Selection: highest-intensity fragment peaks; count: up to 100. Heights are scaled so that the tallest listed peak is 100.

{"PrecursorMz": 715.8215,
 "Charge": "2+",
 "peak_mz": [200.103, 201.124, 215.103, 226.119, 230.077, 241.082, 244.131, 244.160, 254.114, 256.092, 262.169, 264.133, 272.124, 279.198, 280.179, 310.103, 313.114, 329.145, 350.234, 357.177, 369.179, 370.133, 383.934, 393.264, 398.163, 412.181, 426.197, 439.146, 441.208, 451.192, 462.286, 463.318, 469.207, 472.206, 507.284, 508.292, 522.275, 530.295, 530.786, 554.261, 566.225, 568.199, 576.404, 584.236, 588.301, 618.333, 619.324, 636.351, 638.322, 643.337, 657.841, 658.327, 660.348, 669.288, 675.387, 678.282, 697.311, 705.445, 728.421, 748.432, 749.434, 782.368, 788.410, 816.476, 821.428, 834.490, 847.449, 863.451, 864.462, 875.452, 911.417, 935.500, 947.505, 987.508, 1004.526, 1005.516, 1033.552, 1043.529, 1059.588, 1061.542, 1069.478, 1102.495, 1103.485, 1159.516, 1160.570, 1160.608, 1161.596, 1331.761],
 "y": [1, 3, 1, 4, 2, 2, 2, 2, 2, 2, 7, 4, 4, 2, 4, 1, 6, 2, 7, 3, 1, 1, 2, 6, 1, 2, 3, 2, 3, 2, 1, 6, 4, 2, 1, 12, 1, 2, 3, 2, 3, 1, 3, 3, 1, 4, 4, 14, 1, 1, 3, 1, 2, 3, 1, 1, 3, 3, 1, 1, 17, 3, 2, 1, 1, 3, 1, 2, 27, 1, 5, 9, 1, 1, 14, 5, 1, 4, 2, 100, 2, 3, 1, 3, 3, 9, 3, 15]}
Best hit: GDVGS[+79.9663]ADIQDLEK[+4.0251]
Chance of being right: 99%
Modified residues: phosphorylation on S5 and a SILAC label on K13
Monoisotopic mass: 1429.6276 Da
Mass error: +0.6 ppm
Explained intensity: 65%
Bonds covered: 9 of 12
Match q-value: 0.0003
Protein match: Signal recognition particle receptor subunit beta (SRPRB, Q9Y5M8)
Position in protein: 253-265
Protein's organism: Homo sapiens
Precursor neutral mass: 1429.628 Da
Residues the ladder does not order: G1-V3, E12-K13
Fragment matches: [(1061.542, "y10-H3PO4"), (864.462, "y7"), (749.434, "y6"), (636.351, "y5"), (1004.526, "y9-H3PO4"), (508.292, "y4"), (1160.608, "y11-H3PO4"), (935.500, "y8"), (262.169, "y2-H2O"), (393.264, "y3"), (1005.516, "y9-H3PO4 M+1"), (618.333, "y5-H2O"), (469.207, "b6-H3PO4"), (619.324, "y5-NH3"), (280.179, "y2"), (272.124, "b3"), (584.236, "b7-H3PO4"), (357.177, "int DIQ"), (1102.495, "y9"), (1159.516, "y10"), (1161.596, "y11-H3PO4 M+1"), (697.311, "b8-H3PO4"), (329.145, "b4"), (472.206, "int DIQD"), (244.131, "a3"), (254.114, "b3-H2O"), (1103.485, "y9 M+1"), (398.163, "b5-H3PO4"), (638.322, "y12-H3PO4++"), (215.103, "int DV")]

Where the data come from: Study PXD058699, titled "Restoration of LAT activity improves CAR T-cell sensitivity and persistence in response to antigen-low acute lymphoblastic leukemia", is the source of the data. The analysed material came from Homo sapiens. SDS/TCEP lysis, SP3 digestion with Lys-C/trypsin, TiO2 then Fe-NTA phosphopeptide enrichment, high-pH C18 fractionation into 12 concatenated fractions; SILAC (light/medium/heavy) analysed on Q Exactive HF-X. Peptides were produced with trypsin as the protease. Spectrometer: Q Exactive HF-X. The peak lists were processed by MaxQuant, which moves fragments of known charge to their 1+ m/z.